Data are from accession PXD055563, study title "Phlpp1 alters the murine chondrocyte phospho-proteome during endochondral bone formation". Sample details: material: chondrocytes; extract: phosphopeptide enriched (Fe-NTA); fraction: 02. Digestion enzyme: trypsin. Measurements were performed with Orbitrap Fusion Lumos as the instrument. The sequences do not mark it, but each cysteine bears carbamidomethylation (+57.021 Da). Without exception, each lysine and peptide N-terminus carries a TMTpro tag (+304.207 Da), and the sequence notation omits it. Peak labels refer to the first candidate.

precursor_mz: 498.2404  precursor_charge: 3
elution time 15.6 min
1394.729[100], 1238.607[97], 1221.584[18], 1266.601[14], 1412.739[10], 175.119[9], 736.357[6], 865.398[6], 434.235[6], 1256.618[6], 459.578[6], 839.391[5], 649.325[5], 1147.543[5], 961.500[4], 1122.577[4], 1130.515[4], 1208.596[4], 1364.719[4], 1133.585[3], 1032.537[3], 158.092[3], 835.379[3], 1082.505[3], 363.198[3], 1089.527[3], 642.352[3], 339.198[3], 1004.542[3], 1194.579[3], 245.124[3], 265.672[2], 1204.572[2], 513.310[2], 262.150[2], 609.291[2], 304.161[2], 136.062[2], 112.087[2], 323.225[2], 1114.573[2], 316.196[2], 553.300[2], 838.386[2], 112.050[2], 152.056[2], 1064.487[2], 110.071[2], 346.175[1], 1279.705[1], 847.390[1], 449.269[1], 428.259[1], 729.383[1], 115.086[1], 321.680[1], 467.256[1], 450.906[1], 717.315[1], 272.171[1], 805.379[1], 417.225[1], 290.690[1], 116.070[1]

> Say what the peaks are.
175.119 = y1, 262.150 = y2, 363.198 = y3, 434.235 = y4, 649.325 = y6, 736.357 = y7, 865.398 = y8, 1130.515 = b7, 158.092 = y1-NH3, 245.124 = y2-NH3, 346.175 = y3-NH3, 847.390 = y8-H2O, 265.672 = b2-H3PO4++, 417.225 = b5-H3PO4++, 961.500 = b6-H3PO4, 1032.537 = b7-H3PO4, 1133.585 = b8-H3PO4, 112.087 = immonium R-NH3

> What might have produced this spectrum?
S[Phospho]RESSQATSR (firm, 99%)

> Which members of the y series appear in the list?
y1, y2, y3, y4, y6, y7 and y8.

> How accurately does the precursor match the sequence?
-0.6 ppm, based on a calculated m/z of 498.2407.

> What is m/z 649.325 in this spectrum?
At m/z 649.325: y6, corresponding to the last 6 residues (SQATSR), charge 1+.

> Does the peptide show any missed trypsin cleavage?
1 left uncut: after R2.